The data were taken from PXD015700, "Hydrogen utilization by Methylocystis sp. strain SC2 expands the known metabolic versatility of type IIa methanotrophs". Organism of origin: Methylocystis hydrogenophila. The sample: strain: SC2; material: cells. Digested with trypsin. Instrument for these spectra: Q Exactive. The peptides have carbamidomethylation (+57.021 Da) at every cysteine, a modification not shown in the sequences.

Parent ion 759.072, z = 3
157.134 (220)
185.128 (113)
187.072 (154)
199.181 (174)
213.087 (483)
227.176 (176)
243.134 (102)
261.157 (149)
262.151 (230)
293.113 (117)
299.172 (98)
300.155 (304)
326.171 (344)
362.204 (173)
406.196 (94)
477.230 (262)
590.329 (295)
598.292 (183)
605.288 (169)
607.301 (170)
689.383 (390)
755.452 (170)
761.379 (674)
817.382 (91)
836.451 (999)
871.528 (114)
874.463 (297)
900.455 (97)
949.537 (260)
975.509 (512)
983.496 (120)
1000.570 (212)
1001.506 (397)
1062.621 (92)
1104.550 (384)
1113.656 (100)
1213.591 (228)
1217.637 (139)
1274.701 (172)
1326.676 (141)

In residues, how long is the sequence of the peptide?
It contains 22 residues.

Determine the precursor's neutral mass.
The value is 2274.194 Da, the product of (m/z − 1.00728) and 3.

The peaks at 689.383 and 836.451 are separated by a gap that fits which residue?
The peaks are 147.068 apart, matching phenylalanine (F) with residue mass 147.068.

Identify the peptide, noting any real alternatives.
ALGGIKDMGGTPDLIFVIDTNK, probability 99%

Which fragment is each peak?
a2 (157.134), b2 (185.128), int LI-CO (199.181), int PD (213.087), int LI (227.176), y2 (261.157), b4 (299.172), int PDL (326.171), y3 (362.204), y4 (477.230), b13-H2O²⁺ (598.292), b13²⁺ (607.301), y6 (689.383), y7 (836.451), b10 (900.455), y8 (949.537), b11-H2O (983.496), b11 (1001.506), y9 (1062.621), b13 (1213.591), y11 (1274.701), b14 (1326.676)
Apparently also in the isolation window: EGLLETLGVDLDSR, charge 2, m/z 758.89; its peaks: b2 (187.072), y2 (262.151), b3 (300.155), y5 (605.288), y7 (761.379), y8 (874.463), y9 (975.509), y10 (1104.550), y11 (1217.637)